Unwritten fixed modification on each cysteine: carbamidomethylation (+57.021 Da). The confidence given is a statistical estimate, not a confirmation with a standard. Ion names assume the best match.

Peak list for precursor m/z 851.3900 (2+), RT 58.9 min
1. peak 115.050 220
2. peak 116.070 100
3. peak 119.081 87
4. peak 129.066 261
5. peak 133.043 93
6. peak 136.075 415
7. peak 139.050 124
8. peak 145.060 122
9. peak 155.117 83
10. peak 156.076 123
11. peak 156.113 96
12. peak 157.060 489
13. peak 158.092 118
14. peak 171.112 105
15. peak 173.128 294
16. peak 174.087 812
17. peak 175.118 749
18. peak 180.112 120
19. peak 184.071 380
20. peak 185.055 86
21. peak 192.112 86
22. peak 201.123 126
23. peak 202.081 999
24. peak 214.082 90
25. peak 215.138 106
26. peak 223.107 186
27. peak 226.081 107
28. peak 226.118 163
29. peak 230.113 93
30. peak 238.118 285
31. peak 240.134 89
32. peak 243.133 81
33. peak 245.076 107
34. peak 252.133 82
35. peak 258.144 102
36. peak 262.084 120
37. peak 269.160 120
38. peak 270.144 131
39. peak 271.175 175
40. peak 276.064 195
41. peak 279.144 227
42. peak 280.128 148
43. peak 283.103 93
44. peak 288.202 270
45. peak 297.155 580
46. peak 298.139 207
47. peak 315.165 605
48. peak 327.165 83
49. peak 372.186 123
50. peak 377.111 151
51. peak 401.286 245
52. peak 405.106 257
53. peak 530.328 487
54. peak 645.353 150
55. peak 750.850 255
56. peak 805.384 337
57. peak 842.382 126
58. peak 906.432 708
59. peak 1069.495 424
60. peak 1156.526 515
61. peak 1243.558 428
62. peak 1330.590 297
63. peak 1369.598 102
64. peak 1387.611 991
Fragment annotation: 175.118 y(1) +R, 288.202 y(2) +I, 401.286 y(3) +I, 530.328 y(4) +E, 645.353 y(5) +D, 805.384 y(6) +C, 906.432 y(7) +T, 1069.495 y(8) +Y, 1156.526 y(9) +S, 1243.558 y(10) +S, 1330.590 y(11) +S, 1387.611 y(12) +G, 750.850 y(13)²⁺ +I, 202.081 b(2) +NS, 315.165 b(3) +I, 372.186 b(4) +G, 158.092 y(1)-NH3, 271.175 y(2)-NH3, 1369.598 y(12)-H2O, 184.071 b(2)-H2O, 185.055 b(2)-NH3, 297.155 b(3)-H2O, 298.139 b(3)-NH3, 174.087 a(2), 842.382 precursor-H2O²⁺, 145.060 internal-GS, 171.112 internal-IG, 173.128 internal-SI-CO, 201.123 internal-SI, 215.138 internal-EI-CO, 240.134 internal-SIG-H2O, 243.133 internal-EI, 245.076 internal-DE, 258.144 internal-SIG, 262.084 internal-TC, 276.064 internal-CD, 377.111 internal-TCD, 405.106 internal-CDE, 133.043 imm. C(cam), 136.075 imm. Y
Possible identities:
* NSIGSSSYTCDEIIR (firm)
Mods: only the fixed ones | Calculated mass: 1700.7676 Da | Precursor mass error: -1.2 ppm | Share of listed intensity explained: 78% | Backbone bonds with an ion: 13 of 14 | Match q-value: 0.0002

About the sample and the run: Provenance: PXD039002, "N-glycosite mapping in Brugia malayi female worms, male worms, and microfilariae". Material from Brugia malayi was analysed. The sample: material: microfilariae; time: microfilariae; treatment: PNGase F deglycosylation in 18O water; extract: total tryptic peptides (no enrichment). Digestion enzyme: trypsin. Spectra were acquired by HCD fragmentation; the instrument was Q Exactive.